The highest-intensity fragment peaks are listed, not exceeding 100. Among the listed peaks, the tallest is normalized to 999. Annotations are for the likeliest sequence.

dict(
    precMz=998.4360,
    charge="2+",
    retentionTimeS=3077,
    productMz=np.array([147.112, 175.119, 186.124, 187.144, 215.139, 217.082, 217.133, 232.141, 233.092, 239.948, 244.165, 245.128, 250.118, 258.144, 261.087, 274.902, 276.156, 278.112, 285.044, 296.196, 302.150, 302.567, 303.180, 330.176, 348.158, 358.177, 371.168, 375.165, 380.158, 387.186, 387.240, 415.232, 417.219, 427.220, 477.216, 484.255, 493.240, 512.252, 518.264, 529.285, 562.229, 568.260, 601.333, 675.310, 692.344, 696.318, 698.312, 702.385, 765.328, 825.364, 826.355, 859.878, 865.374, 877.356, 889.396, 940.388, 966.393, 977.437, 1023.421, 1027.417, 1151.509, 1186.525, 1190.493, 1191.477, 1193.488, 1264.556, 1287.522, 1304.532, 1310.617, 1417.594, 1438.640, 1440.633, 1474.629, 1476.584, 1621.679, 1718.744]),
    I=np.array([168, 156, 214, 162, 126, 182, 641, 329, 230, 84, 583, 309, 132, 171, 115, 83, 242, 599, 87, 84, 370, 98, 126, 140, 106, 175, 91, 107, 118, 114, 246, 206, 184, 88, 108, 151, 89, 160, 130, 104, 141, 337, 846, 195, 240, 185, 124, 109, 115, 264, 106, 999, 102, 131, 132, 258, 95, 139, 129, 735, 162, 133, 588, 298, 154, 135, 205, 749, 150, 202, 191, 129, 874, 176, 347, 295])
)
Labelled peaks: 147.112 y1 +K, 276.156 y2 +E, 568.260 y4 +YE, 696.318 y5 +Q, 825.364 y6 +E, 940.388 y7 +D, 1027.417 y8 +S, 1190.493 y9 +Y, 1304.532 y10 +N, 1417.594 y11 +L, 1474.629 y12 +G, 1718.744 y14 +PF, 859.878 y14++, 278.112 b2 +YN, 375.165 b3 +P, 692.344 b6 +FGL, 258.144 y2-H2O, 387.186 y3-H2O, 261.087 b2-NH3, 562.229 b5-NH3, 675.310 b6-NH3, 250.118 a2, 217.133 internal PF-CO, 245.128 internal PF, 302.150 internal PFG, 415.232 internal PFGL
Interpretation: YNPFGLNYSDEQYEEK
Certainty: high
Formula: C90H122N20O32; Error: +2.0 ppm; Matched intensity: 52%; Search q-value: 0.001; Neutral mass: 1994.857 Da; Order not shown by the fragments: Y1-N2, Y13-E14

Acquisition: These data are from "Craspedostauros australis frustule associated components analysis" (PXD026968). Source species: Craspedostauros australis. Experimental condition: material: frustule (cell wall) extract. The proteins were cleaved with trypsin. Measured on Q Exactive HF.